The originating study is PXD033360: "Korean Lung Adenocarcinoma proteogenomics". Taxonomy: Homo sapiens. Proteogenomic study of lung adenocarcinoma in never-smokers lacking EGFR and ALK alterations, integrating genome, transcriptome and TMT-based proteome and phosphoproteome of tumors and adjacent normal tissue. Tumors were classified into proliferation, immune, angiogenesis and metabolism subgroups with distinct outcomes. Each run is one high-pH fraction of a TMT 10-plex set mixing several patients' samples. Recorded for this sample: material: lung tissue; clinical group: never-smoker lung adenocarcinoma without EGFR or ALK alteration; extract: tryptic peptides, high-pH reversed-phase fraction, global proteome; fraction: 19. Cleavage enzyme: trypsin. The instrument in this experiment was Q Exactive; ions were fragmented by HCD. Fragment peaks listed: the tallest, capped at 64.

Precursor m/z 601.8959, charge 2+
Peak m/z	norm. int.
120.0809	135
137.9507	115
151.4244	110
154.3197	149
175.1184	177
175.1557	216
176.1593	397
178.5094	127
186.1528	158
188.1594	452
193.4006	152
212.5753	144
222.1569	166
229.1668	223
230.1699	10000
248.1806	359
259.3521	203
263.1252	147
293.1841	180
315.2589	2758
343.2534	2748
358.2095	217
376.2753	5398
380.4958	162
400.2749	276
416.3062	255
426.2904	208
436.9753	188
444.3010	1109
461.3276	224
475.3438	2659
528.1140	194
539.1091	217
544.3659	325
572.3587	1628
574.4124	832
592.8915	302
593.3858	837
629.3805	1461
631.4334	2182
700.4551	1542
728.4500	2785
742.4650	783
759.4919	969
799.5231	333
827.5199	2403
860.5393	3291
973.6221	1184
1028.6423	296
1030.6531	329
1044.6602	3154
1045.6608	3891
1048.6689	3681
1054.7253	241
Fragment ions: 230.1699 tag ion | 315.2589 a1 | 343.2534 b1 | 376.2753 y1 | 416.3062 a2 | 426.2904 b2-H2O | 444.3010 b2 | 475.3438 y2 | 544.3659 a3 | 572.3587 b3 | 574.4124 y3 | 592.8915 prec-H2O++ | 593.3858 prec-NH3++ | 629.3805 b4 | 631.4334 y4 | 700.4551 a5 | 728.4500 b5 | 742.4650 y5-NH3 | 759.4919 y5 | 799.5231 a6 | 827.5199 b6 | 860.5393 y6
Top candidate: [TMT6plex]-LTQGVVK[TMT6plex] - 0.99
Mods: a TMT 6/10/11-plex tag on the N-terminus and a TMT 6/10/11-plex tag on K7
Mass error: -2.3 ppm
Intensity explained: 71%
Cleavages seen: 6 of 6
Protein's organism: Homo sapiens